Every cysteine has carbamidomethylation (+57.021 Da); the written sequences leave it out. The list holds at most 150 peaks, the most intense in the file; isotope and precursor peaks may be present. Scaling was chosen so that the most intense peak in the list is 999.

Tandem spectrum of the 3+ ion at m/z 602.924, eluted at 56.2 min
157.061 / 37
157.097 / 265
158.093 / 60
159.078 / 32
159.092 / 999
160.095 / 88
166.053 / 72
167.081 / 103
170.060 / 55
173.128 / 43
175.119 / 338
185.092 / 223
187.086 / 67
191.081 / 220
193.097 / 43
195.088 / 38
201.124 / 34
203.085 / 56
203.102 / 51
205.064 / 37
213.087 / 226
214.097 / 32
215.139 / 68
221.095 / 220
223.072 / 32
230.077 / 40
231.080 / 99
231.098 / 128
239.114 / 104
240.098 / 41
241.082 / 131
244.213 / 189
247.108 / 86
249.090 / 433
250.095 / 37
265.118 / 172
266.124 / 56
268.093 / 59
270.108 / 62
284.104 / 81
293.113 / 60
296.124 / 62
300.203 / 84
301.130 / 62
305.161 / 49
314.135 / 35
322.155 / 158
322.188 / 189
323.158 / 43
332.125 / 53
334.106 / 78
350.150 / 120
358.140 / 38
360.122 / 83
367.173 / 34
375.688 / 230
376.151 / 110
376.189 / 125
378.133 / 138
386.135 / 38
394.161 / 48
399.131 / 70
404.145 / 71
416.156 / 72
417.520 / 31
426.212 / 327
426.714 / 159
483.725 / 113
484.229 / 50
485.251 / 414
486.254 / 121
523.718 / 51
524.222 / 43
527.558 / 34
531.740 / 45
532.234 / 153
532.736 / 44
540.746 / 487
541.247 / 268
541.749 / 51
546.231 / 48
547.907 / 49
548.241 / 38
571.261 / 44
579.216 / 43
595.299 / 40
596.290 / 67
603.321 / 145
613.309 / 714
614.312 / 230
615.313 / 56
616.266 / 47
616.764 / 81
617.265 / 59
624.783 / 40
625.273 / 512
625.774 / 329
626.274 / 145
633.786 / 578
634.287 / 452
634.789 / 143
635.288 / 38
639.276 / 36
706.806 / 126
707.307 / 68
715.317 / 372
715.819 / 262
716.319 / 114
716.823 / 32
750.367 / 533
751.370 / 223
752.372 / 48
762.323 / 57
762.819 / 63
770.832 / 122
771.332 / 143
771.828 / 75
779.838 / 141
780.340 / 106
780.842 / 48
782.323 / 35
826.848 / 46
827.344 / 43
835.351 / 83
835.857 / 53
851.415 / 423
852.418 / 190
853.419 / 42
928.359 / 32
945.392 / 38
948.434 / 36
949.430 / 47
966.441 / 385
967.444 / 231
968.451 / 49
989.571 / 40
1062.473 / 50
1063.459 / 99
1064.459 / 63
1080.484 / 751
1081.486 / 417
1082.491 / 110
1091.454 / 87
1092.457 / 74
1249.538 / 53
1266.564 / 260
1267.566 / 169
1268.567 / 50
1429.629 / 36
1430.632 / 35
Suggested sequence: M[+15.9949]TEYWNDTHQYFR (99%)
PTMs: oxidation on M1 | Elemental formula: C81H107N21O25S | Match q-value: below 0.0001 | Measured neutral mass: 1805.750 Da
Matched peaks: y1-NH3 158.093; imm(W) 159.092; imm(W) iso1 160.095; y1 175.119; b2-CH4SO 185.092; TE-CO internal 203.102; TE-H2O internal 213.087; a2 221.095; ND internal 230.077; b2-H2O 231.080; TE internal 231.098; TH internal 239.114; b2 249.090; b2 iso1 250.095; EY-CO internal 265.118; HQ internal 266.124; EY internal 293.113; WN internal 301.130; y2-NH3 305.161; b3-CH4SO 314.135; YW-CO internal 322.155; y2 322.188; YW-CO internal iso1 323.158; YW internal 350.150; b3-H2O 360.122; y5-NH3 2+ 367.173; y5 2+ 375.688; TEY-H2O internal 376.151; y5 2+ iso1 376.189; b3 378.133; TEY internal 394.161; WND internal 416.156; y6 2+ 426.212; y6 2+ iso1 426.714; y7 2+ 483.725; y7 2+ iso1 484.229; y3 485.251; y3 iso1 486.254; y8-H2O 2+ 531.740; y8-NH3 2+ 532.234; y8-NH3 2+ iso1 532.736; y8 2+ 540.746; y8 2+ iso1 541.247; y8 2+ iso2 541.749; YWND internal 579.216; y4-H2O 595.299; y4 613.309; y4 iso1 614.312; y4 iso2 615.313; y9-H2O 2+ 624.783; y9-NH3 2+ 625.273; y9-NH3 2+ iso1 625.774; y9-NH3 2+ iso2 626.274; y9 2+ 633.786; y9 2+ iso1 634.287; y9 2+ iso2 634.789; y9 2+ iso3 635.288; y10-NH3 2+ 706.806; y10-NH3 2+ iso1 707.307; y10 2+ 715.317; y10 2+ iso1 715.819; y10 2+ iso2 716.319; y10 2+ iso3 716.823; y5 750.367; y5 iso1 751.370; y5 iso2 752.372; y11-H2O 2+ 770.832; y11-NH3 2+ 771.332; y11-NH3 2+ iso1 771.828; y11 2+ 779.838; y11 2+ iso1 780.340; y11 2+ iso2 780.842; y6 851.415; y6 iso1 852.418; y6 iso2 853.419; y7-H2O 948.434; y7 966.441; y7 iso1 967.444; y7 iso2 968.451; y8-H2O 1062.473; y8-NH3 1063.459; y8-NH3 iso1 1064.459; y8 1080.484; y8 iso1 1081.486; y8 iso2 1082.491; y9-NH3 1249.538; y9 1266.564; y9 iso1 1267.566; y9 iso2 1268.567; y10 1429.629; y10 iso1 1430.632

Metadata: Sampled organism(s): Entamoeba histolytica HM-1:IMSS. Recorded for this sample: strain: HM-1:IMSS; material: trophozoites; genotype: HA-EhRacM overexpression; treatment: DSP crosslinking; medium: BIS medium; extract: anti-HA co-immunoprecipitation eluate. Proteins were proteolysed with trypsin. Instrument for these spectra: Orbitrap Fusion Lumos.